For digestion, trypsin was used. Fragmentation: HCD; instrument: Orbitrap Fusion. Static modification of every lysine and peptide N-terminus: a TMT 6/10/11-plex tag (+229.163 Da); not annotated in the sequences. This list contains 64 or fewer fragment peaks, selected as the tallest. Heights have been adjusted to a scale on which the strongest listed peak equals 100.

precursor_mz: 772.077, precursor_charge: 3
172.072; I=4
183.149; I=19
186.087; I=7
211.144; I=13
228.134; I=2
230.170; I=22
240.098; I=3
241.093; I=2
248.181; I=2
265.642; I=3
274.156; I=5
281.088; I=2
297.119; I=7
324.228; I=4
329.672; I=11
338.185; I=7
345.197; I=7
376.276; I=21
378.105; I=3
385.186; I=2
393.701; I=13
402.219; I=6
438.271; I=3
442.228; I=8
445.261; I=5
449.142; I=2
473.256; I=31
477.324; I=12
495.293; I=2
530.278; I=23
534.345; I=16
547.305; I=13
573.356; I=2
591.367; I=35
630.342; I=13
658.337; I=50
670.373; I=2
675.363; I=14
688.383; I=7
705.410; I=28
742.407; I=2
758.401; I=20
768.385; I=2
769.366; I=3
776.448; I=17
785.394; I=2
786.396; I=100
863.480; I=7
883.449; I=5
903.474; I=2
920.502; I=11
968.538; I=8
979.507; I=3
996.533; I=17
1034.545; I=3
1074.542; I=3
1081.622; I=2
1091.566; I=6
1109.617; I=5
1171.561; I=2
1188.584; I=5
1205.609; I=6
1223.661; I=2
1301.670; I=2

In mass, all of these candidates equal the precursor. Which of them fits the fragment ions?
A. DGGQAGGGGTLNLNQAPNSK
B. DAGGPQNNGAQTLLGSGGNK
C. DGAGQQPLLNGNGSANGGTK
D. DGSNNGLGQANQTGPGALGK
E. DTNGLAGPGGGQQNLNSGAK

Answer: C

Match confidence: confident, 99%
Fragment matches:
mz,ion
376.276,y1
477.324,y2
534.345,y3
591.367,y4
705.410,y5
776.448,y6
863.480,y7
920.502,y8
1034.545,y9
1091.566,y10
1205.609,y11
345.197,b1
402.219,b2
473.256,b3
530.278,b4
658.337,b5
786.396,b6
883.449,b7
996.533,b8
1109.617,b9
1223.661,b10
573.356,y4-H2O
688.383,y5-NH3
903.474,y8-NH3
1074.542,y10-NH3
1188.584,y11-NH3
1301.670,y12-NH3
768.385,b6-H2O
769.366,b6-NH3
979.507,b8-NH3
445.261,a3
630.342,a5
758.401,a6
968.538,a8
1081.622,a9
172.072,internal-NG
183.149,internal-PL-CO
186.087,internal-GQ
211.144,internal-PL
228.134,internal-LN
324.228,internal-PLL
385.186,internal-AGQQ
438.271,internal-PLLN
495.293,internal-PLLNG
230.170,cleaved tag